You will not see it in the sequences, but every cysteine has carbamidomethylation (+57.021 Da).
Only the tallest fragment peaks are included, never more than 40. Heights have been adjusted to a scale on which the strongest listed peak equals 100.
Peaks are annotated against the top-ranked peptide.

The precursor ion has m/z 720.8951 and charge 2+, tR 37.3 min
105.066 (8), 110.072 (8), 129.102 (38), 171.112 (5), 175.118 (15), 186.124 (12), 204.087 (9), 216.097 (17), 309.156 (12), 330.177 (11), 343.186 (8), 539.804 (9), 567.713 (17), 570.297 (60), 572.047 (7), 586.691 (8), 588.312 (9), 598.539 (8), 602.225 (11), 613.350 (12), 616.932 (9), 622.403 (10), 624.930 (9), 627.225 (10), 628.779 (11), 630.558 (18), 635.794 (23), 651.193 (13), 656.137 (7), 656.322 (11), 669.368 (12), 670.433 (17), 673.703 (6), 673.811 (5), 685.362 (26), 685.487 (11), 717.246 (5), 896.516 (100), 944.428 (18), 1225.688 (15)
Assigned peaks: {"175.118": "y1 +R", "896.516": "y8", "1225.688": "y12", "613.350": "y12++", "216.097": "b2 +SQ", "330.177": "int(SGGK)"}
Shortlist:
1. SQSGGKPEPVVTVR (90%)
PTMs: none; Calculated monoisotopic mass: 1439.7732 Da; Explained intensity: 27%; Protein: Golgi-associated RAB2 interactor protein 5B (GARIN5B, Q8N5Q1); Measured neutral mass: 1439.776 Da

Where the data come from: Organism(s): Homo sapiens. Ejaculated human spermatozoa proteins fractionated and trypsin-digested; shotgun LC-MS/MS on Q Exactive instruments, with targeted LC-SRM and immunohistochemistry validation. Sample conditions: material: ejaculated spermatozoa. The protein sample was treated with trypsin for digestion. Dissociation method: HCD.